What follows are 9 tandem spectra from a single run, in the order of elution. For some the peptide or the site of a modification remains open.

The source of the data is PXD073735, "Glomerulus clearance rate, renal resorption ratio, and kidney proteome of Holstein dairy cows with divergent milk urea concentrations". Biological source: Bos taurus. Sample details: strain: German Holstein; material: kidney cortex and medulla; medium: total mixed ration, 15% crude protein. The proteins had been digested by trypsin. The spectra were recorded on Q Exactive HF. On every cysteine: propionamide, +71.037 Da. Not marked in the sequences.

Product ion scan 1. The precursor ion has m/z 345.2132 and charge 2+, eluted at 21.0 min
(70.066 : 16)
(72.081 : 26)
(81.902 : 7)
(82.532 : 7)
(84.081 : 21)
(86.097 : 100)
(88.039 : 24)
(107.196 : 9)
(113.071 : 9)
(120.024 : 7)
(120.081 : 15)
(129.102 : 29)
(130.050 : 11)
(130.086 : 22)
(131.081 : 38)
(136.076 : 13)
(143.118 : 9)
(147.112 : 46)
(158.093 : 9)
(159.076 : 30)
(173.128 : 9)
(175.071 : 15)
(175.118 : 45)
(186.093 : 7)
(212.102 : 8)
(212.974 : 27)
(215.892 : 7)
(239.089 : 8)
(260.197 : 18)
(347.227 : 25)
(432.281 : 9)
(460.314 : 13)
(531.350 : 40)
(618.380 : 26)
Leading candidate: ASAISIK - good
Modifications: none
Mass error: -0.1 ppm
Cleavages seen: 6 of 6
Peak labels: [(147.112, "y1"), (260.197, "y2"), (347.227, "y3"), (460.314, "y4"), (531.350, "y5"), (618.380, "y6"), (159.076, "b2"), (129.102, "y1-H2O"), (130.086, "y1-NH3"), (212.102, "b3-H2O"), (131.081, "a2"), (84.081, "imm. K-NH3"), (86.097, "imm. L/I")]

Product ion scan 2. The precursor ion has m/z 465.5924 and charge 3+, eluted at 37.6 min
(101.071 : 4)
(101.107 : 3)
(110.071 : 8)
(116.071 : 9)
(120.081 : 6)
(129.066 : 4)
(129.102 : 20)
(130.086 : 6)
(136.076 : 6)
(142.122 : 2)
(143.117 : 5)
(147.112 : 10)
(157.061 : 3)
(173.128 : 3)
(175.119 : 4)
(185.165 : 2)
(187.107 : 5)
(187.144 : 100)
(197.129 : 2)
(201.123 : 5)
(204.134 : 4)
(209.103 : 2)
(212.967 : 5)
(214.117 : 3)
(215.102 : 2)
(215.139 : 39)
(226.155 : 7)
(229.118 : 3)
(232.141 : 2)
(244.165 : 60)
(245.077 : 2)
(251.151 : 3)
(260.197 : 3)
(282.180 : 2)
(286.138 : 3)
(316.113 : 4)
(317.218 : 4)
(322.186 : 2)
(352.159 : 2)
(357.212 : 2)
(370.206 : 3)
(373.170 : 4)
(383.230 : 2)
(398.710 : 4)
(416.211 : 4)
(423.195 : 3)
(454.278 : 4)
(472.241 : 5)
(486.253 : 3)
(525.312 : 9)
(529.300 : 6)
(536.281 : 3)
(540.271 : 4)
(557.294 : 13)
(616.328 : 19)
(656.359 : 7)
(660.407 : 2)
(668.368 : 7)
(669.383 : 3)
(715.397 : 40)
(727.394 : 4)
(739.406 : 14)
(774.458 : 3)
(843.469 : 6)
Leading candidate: none found

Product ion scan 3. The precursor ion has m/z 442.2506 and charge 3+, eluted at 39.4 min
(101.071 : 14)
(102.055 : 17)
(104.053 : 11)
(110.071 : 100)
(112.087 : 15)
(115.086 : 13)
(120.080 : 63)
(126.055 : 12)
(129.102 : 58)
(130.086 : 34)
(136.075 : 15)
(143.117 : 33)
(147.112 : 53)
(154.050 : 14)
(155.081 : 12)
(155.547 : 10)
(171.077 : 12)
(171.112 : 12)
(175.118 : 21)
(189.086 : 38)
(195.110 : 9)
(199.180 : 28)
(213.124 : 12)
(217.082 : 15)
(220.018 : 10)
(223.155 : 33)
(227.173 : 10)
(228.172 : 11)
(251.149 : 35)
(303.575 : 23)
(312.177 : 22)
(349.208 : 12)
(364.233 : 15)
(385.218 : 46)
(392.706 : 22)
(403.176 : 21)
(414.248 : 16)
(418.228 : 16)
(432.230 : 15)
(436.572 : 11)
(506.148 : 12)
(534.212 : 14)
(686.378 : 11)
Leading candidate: HLLFQSHITTK - good
Modifications: none
Mass error: +0.0 ppm
Cleavages seen: 6 of 10
Peak labels: [(147.112, "y1"), (349.208, "y3"), (686.378, "y6"), (251.149, "b2"), (364.233, "b3"), (432.230, "b7²⁺"), (129.102, "y1-H2O"), (130.086, "y1-NH3"), (223.155, "a2"), (436.572, "p-NH3³⁺"), (101.071, "imm. Q"), (110.071, "imm. H"), (120.080, "imm. F")]

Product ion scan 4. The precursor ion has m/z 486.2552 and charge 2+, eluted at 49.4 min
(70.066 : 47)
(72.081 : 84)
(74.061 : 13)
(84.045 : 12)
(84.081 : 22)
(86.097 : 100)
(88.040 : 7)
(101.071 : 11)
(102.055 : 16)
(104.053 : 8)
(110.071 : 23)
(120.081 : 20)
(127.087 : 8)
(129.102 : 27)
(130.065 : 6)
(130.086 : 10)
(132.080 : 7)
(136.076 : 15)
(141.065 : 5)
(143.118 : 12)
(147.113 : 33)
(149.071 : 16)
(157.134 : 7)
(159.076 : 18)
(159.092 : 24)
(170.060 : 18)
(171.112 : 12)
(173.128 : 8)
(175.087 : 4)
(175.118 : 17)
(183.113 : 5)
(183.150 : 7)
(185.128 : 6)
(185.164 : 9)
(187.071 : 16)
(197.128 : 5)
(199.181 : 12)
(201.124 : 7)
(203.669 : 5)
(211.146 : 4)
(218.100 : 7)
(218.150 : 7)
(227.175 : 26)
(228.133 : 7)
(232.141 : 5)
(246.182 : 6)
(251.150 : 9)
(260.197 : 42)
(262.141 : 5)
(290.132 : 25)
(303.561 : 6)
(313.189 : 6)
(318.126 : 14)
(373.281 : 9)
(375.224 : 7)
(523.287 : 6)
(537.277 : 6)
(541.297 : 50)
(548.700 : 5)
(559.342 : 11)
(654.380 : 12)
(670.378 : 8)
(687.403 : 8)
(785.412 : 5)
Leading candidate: WMIPPEAK - good
Modifications: none
Mass error: +1.3 ppm
Cleavages seen: 4 of 7
Peak labels: [(147.113, "y1"), (218.150, "y2"), (541.297, "y5"), (654.380, "y6"), (318.126, "b2"), (129.102, "y1-H2O"), (130.086, "y1-NH3"), (201.124, "y2-NH3"), (523.287, "y5-H2O"), (290.132, "a2"), (70.066, "imm. P"), (84.045, "imm. E-H2O"), (84.081, "imm. K-NH3"), (86.097, "imm. L/I"), (102.055, "imm. E"), (104.053, "imm. M"), (159.092, "imm. W")]

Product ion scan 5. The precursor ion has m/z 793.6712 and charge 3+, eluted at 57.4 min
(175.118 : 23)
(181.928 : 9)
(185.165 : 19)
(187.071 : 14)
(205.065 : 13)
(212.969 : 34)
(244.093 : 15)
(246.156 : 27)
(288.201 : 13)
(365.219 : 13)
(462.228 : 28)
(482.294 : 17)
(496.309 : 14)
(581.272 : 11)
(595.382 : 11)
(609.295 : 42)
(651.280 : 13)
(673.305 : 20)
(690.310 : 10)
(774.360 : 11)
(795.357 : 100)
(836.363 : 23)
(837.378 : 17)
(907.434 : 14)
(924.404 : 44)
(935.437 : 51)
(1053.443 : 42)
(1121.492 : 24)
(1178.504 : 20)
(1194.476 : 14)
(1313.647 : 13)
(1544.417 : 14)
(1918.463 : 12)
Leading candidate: unassigned

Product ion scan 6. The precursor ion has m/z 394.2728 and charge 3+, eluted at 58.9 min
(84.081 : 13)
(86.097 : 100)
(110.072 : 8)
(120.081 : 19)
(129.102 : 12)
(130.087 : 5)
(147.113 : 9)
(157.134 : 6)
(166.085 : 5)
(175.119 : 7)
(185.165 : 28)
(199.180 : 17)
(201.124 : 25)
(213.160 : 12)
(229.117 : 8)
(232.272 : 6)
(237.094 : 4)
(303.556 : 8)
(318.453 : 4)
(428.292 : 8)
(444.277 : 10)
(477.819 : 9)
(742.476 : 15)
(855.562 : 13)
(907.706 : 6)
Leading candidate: ILVIGLKPSLK - good
Modifications: none
Mass error: +0.9 ppm
Cleavages seen: 5 of 10
Peak labels: [(147.113, "y1"), (444.277, "y4"), (742.476, "y7"), (855.562, "y8"), (428.292, "y8²⁺"), (477.819, "y9²⁺"), (129.102, "y1-H2O"), (130.087, "y1-NH3"), (199.180, "a2"), (185.165, "LV-CO internal"), (201.124, "SL internal"), (213.160, "LV internal"), (84.081, "imm. K-NH3"), (86.097, "imm. L/I")]

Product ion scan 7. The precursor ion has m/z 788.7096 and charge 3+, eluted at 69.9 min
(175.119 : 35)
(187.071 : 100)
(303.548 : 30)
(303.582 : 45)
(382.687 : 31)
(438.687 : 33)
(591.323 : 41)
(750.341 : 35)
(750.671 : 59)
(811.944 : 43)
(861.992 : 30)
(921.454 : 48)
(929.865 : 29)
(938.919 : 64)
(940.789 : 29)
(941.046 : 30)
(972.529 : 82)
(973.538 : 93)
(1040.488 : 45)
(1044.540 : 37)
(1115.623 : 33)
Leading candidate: none found

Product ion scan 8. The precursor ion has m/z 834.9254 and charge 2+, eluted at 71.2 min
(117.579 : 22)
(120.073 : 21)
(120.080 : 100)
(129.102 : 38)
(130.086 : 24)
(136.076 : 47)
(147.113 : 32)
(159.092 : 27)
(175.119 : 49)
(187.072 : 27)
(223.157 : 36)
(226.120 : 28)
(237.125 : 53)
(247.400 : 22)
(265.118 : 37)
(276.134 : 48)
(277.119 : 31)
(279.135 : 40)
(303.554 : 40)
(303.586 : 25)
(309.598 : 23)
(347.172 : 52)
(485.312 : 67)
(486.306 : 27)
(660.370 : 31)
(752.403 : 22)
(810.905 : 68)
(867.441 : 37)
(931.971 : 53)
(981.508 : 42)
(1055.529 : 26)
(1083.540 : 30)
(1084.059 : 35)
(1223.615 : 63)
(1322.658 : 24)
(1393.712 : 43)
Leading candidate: FQAVGYLDDQPFIR - fair
Peak labels: [(175.119, "y1"), (1223.615, "y10"), (1393.712, "y12"), (276.134, "b2"), (347.172, "b3"), (120.080, "imm. F"), (136.076, "imm. Y")]

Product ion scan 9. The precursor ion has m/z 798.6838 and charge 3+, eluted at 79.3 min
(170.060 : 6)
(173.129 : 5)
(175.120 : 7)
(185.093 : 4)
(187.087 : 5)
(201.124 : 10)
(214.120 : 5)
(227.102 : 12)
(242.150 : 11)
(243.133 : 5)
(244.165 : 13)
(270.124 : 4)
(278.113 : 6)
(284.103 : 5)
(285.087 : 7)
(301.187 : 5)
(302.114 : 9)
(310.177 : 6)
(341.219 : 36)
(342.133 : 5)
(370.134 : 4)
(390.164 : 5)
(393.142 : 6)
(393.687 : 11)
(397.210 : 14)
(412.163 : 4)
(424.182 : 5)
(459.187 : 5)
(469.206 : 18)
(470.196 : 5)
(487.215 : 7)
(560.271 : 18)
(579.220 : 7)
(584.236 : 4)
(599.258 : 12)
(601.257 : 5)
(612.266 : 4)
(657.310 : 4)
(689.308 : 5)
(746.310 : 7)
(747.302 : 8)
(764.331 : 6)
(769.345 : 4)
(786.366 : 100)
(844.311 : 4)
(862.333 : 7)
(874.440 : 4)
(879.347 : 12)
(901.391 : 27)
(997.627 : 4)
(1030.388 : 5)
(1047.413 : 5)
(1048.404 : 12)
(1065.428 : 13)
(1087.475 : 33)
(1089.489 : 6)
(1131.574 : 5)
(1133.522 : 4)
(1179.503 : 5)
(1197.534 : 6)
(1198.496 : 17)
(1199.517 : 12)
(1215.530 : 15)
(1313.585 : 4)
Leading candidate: no confident match